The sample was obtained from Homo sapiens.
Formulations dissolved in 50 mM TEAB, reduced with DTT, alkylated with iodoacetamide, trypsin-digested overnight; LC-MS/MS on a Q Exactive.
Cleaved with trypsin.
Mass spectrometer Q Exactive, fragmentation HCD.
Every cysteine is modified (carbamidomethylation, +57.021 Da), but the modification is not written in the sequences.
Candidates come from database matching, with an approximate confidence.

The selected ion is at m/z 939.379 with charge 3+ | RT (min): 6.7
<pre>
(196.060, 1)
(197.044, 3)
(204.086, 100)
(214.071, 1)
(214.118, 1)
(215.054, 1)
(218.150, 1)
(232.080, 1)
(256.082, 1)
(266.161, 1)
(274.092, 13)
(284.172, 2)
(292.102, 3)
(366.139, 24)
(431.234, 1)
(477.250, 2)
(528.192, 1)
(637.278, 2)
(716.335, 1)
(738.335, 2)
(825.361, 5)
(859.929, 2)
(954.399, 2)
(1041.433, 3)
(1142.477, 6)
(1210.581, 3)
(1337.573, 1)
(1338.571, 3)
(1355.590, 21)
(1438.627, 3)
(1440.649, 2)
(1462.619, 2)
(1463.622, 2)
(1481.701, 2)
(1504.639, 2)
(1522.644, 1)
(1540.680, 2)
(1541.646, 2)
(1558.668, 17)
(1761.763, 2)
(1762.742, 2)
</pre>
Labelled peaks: y2 (218.150); y4 (477.250); y5 (637.278); y6 (738.335); y7 (825.361); y8 (954.399); y9 (1041.433); y10 (1142.477); b2 (214.118); oxonium HexNAc (204.086); oxonium HexHexNAc (366.139); oxonium Hex2HexNAc (528.192); Y0 (1355.590); Y1 (1558.668); Y2 (1761.763)
Sequence: NVTSESTCCVAK carrying about 1461 Da of N-glycan of unsettled composition (0.90)
Measured neutral mass: 2815.115 Da